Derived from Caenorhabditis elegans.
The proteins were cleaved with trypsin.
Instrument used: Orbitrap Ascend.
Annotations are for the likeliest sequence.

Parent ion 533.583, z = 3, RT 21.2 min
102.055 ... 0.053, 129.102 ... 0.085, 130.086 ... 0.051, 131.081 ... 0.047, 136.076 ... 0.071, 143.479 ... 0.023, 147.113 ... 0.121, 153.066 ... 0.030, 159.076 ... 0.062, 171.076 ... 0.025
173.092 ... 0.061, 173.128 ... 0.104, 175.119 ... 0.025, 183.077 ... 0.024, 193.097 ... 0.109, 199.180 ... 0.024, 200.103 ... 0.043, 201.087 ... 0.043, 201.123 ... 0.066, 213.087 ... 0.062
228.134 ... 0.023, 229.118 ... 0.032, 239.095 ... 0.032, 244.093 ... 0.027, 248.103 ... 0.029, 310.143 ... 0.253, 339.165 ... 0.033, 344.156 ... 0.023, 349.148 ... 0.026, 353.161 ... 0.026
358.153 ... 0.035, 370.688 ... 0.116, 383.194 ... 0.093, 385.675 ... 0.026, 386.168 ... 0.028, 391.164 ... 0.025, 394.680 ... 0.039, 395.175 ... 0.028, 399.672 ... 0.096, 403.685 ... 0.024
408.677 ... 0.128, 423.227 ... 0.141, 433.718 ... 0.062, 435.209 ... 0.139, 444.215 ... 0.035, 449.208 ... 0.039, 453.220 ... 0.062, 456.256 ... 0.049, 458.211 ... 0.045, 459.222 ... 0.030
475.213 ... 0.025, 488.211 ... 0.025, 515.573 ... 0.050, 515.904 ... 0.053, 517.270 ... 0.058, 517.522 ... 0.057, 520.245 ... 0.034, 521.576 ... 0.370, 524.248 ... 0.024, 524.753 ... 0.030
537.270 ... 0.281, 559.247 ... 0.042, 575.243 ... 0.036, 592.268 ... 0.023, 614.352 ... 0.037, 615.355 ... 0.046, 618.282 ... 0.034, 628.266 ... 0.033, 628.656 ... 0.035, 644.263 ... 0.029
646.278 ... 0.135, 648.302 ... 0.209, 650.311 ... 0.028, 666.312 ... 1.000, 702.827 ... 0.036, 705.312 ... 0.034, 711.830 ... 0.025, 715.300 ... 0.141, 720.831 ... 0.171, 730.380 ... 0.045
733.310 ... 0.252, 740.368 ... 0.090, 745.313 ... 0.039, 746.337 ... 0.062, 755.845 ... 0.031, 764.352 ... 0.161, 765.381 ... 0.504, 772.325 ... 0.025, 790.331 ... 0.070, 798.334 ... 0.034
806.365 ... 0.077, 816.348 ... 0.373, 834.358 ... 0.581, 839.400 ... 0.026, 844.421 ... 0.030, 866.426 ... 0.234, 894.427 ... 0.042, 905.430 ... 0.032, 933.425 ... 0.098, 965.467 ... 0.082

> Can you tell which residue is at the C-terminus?
It is lysine (K).

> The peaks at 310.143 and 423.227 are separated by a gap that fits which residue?
Gap: 113.084 | Match: leucine or isoleucine (L/I) | Residue mass: 113.084

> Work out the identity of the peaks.
| m/z | ion |
|---|---|
| 147.113 | y1 +K |
| 310.143 | y2 +M(+31.99) |
| 423.227 | y3 +L |
| 537.270 | y4 +N |
| 666.312 | y5 +E |
| 765.381 | y6 +V |
| 383.194 | y6++ |
| 866.426 | y7 +T |
| 433.718 | y7++ |
| 720.831 | y12++ |
| 764.352 | y13++ +S |
| 159.076 | b2 +AS |
| 444.215 | b4 +ER |
| 559.247 | b5 +D |
| 646.278 | b6 +S |
| 733.310 | b7 +S |
| 834.358 | b8 +T |
| 933.425 | b9 +V |
| 129.102 | y1-H2O |
| 130.086 | y1-NH3 |
| 520.245 | y4-NH3 |
| 648.302 | y5-H2O |
| 711.830 | y12-H2O++ |
| 628.266 | b6-H2O |
| 715.300 | b7-H2O |
| 358.153 | b7-H2O++ |
| 816.348 | b8-H2O |
| 408.677 | b8-H2O++ |
| 458.211 | b9-H2O++ |
| 131.081 | a2 |
| 618.282 | a6 |
| 705.312 | a7 |
| 806.365 | a8 |
| 905.430 | a9 |
| 173.128 | int(TV-CO) |
| 201.123 | int(TV) |
| 228.134 | int(NL) |
| 229.118 | int(VE) |
| 244.093 | int(EN) |
| 391.164 | int(NLM(+31.99)) |
| 488.211 | int(SERD) |
| 102.055 | Imm-E |

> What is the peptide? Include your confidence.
{"ASERDSSTVENLM(+31.99)K": "90%"}

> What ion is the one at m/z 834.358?
m/z 834.358 is assigned as b8, that is, the first 8 residues (ASERDSST), charge 1+.

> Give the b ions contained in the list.
b2, b4, b5, b6, b7, b8 and b9.

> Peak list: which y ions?
y1, y2, y3, y4, y5, y6, y7, y12 and y13.

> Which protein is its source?
Condensin complex subunit 1 (dpy-28, Q9U2M1), residues 774 to 787.